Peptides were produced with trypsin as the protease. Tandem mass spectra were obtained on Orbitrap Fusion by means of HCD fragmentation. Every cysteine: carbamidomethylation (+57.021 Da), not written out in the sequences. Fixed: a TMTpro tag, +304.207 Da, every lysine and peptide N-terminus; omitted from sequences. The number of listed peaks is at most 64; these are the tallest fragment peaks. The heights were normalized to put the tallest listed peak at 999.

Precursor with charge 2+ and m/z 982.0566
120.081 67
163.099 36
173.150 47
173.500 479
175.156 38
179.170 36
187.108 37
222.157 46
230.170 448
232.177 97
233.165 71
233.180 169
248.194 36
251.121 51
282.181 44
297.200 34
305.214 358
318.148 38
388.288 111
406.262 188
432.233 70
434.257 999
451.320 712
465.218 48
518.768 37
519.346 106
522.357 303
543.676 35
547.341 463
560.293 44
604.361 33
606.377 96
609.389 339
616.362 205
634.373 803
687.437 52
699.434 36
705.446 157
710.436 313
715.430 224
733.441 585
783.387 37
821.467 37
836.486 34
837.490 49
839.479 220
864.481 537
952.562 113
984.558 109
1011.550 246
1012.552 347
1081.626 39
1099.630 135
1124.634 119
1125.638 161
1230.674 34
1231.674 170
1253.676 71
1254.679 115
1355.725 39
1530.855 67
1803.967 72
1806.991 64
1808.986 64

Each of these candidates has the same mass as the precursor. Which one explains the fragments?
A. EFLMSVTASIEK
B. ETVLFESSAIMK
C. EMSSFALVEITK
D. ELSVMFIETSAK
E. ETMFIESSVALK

Choice D (ELSVMFIETSAK).

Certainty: 0.99
Explained peaks: imm(F) 120.081, internal SV 187.108, whole tag 305.214, internal SVM 318.148, a1+ 406.262, b1+ 434.257, y1+ 451.320, internal SVMF 465.218, a2+ 519.346, y2+ 522.357, b2+ 547.341, a3+ 606.377, y3+ 609.389, b3-H2O+ 616.362, b3+ 634.373, a4+ 705.446, y4+ 710.436, b4-H2O+ 715.430, b4+ 733.441, y5-H2O+ 821.467, a5+ 836.486, y5+ 839.479, b5+ 864.481, y6+ 952.562, b6+ 1011.550, y7-H2O+ 1081.626, y7+ 1099.630, b7+ 1124.634, b7+ 13C 1125.638, y8+ 1230.674, b8+ 1253.676